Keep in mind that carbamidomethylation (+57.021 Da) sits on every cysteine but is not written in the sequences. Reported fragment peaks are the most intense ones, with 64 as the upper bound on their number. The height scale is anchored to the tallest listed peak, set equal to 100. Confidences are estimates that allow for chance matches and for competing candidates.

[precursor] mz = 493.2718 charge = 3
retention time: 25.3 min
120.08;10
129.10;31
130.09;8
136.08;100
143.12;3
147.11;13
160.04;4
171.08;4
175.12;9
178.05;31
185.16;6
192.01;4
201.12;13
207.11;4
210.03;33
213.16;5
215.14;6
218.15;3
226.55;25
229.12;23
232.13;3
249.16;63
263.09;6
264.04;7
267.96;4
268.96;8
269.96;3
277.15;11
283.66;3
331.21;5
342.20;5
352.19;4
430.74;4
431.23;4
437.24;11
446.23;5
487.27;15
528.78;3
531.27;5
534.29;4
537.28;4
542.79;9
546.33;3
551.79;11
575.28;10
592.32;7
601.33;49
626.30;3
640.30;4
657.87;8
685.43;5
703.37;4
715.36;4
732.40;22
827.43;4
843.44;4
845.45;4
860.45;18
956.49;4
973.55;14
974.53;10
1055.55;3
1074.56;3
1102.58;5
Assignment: YIVEIQGERKDK (99%)
Calculated monoisotopic mass: 1476.7936 Da
Precursor mass error: -0.0 ppm
Intensity explained: 62%
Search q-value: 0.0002
Observed mass: 1476.794 Da
Order not fixed by the main ion series: G7-E8, R9-D11
Peak assignments: y1-H2O (129.10) | y1-NH3 (130.09) | imm(Y) (136.08) | y1 (147.11) | internal-IV-CO (185.16) | internal-VE-CO (201.12) | internal-IV (213.16) | internal-VE (229.12) | a2 (249.16) | b2 (277.15) | internal-IVE (342.20) | y7^2+ (430.74) | y8^2+ (487.27) | y9-H2O^2+ (542.79) | y4 (546.33) | y9^2+ (551.79) | y10-H2O^2+ (592.32) | y10^2+ (601.33) | y11^2+ (657.87) | y6 (732.40) | y7-NH3 (843.44) | y7 (860.45) | y8 (973.55) | y9 (1102.58)

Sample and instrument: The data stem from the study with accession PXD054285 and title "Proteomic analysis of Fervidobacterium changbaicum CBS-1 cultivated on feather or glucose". The sample material stems from Fervidobacterium changbaicum. Sample conditions: strain: CBS-1; genome: CP026721. Digestion enzyme: trypsin. Mass spectrometer used: Orbitrap Exploris 480.